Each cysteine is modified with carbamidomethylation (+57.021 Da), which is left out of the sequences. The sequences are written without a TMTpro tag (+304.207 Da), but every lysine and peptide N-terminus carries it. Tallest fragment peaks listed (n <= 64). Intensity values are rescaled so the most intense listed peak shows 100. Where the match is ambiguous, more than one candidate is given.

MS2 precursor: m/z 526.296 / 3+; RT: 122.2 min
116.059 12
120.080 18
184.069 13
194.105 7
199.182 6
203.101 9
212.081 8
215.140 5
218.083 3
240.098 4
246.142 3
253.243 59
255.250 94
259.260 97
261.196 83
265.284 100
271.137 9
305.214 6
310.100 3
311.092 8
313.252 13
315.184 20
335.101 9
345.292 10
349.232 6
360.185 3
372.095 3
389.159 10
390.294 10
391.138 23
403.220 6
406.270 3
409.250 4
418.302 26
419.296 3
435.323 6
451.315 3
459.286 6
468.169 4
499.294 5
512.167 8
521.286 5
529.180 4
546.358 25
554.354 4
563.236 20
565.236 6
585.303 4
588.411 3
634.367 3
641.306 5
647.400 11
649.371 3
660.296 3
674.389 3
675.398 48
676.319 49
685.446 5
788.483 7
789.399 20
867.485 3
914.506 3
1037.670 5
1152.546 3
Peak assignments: y5 at 676.319, b3 at 675.398, b1 at 418.302, b2 at 546.358, y4 at 563.236, y6 at 789.399, a3 at 647.400, b4 at 788.483, intact tag at 305.214
Putative peptide: LQELLLCNNR
Confidence in the match: very strong
Modified residues: only the fixed ones
Formula: C61[13C]7H118N18[15N]2O20S
Explained intensity: 22%
Bond coverage: 6 of 9
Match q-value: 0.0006
Source protein: Geranylgeranyl transferase type-2 subunit alpha (Rabggta, G3HDD1)
Residues: 510-519
Species: Cricetulus griseus
Measured neutral mass: 1575.866 Da

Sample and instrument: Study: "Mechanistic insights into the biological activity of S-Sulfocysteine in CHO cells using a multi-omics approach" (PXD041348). The material is from Cricetulus griseus. Recorded for this sample: run type: fraction series; strain: CHO-K1 GS; material: cells; extract: tryptic peptides, high pH reversed-phase fraction; fraction: fraction 3. The protease used was trypsin. What were the spectra measured on? timsTOF Pro.